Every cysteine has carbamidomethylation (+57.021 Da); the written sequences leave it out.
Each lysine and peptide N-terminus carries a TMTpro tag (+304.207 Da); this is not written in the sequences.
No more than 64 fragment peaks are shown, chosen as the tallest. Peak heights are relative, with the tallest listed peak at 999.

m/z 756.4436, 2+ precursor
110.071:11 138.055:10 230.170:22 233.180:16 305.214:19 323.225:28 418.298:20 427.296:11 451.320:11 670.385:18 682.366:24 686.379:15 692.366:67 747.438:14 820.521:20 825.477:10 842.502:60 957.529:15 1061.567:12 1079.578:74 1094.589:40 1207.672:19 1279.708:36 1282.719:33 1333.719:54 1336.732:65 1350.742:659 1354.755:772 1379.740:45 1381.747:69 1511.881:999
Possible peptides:
* LHDQLAGK with a sodium ion in place of a proton (+21.982 Da); the site is not settled [toss-up]
Precursor neutral mass: 1510.873 Da
Fragment assignments:
mz,ion
110.07,imm. H
305.21,tag ion
418.30,b1+
451.32,y1+
692.37,b3+
747.44,prec-H2O++
820.52,y5+
957.53,y6+
1061.57,b7+
1094.59,y7+
1511.88,prec+

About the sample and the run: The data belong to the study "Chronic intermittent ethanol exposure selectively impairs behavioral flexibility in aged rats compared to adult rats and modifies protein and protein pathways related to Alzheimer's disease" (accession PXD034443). The origin of the sample is Rattus norvegicus. Conditions of this sample: material: hippocampus; time: aged (70 weeks old at start); tmt mix: ethanol gavage and water gavage rats; fraction: 6. Proteolytic enzyme: trypsin. The experiment used Q Exactive HF as its mass spectrometer.